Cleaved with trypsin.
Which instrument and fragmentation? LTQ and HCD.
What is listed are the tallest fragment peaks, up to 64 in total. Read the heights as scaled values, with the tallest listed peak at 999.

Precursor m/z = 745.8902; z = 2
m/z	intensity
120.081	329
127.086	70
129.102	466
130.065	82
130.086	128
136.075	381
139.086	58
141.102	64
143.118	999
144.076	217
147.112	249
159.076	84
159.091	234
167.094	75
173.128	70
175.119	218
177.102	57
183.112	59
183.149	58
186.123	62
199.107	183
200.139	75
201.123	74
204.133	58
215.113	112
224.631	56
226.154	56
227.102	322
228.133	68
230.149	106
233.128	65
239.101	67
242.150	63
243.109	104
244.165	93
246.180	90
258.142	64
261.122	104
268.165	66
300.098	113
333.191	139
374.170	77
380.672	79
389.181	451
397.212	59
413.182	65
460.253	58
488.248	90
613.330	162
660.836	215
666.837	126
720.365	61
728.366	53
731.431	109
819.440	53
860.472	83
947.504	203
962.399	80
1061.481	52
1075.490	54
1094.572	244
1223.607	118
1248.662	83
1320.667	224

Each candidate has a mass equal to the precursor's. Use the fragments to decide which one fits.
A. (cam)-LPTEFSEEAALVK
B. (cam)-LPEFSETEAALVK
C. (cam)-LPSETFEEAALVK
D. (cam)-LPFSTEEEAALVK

It's B: (cam)-LPEFSETEAALVK. Matches (b and y ions) = 7 for A, 12 for B, 7 for C and 7 for D.

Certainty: 0.85
Peak labels: 120.081 = immonium F | 129.102 = y1-H2O | 130.086 = y1-NH3 | 143.118 = a1 | 147.112 = y1 | 246.180 = y2 | 268.165 = b2 | 374.170 = int(PEF) | 397.212 = b3 | 660.836 = y12 2+ | 731.431 = y7 | 860.472 = y8 | 947.504 = y9 | 1061.481 = b9 | 1094.572 = y10 | 1223.607 = y11 | 1320.667 = y12